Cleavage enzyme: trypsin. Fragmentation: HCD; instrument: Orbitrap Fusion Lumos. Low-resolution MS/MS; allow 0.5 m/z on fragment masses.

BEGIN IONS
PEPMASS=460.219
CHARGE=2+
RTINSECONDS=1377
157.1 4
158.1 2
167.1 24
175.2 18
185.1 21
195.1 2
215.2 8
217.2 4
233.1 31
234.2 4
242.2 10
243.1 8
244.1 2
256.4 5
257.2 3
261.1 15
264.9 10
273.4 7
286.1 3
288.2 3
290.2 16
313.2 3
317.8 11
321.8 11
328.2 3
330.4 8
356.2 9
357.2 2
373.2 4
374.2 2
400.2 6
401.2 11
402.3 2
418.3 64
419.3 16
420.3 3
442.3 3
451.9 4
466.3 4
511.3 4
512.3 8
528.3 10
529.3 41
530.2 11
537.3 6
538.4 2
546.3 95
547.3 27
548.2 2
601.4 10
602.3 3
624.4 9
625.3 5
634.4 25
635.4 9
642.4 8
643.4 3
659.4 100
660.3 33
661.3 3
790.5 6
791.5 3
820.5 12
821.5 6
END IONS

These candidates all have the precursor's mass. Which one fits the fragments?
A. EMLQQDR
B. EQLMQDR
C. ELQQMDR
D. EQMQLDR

Chosen: A (EMLQQDR). Series b and y, matched ions: 10 for A, 4 for B, 4 for C and 3 for D.

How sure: 99%
Ion assignments:
mz,ion
175.2,y1
290.2,y2
418.3,y3
546.3,y4
659.4,y5
790.5,y6
261.1,b2
400.2,y3-H2O
401.2,y3-NH3
528.3,y4-H2O
529.3,y4-NH3
264.9,y4-H2O++
642.4,y5-NH3
356.2,b3-H2O
233.1,a2
402.3,y3-NH3 isotope
419.3,y3 isotope
530.2,y4-NH3 isotope
547.3,y4 isotope
643.4,y5-NH3 isotope
660.3,y5 isotope
791.5,y6 isotope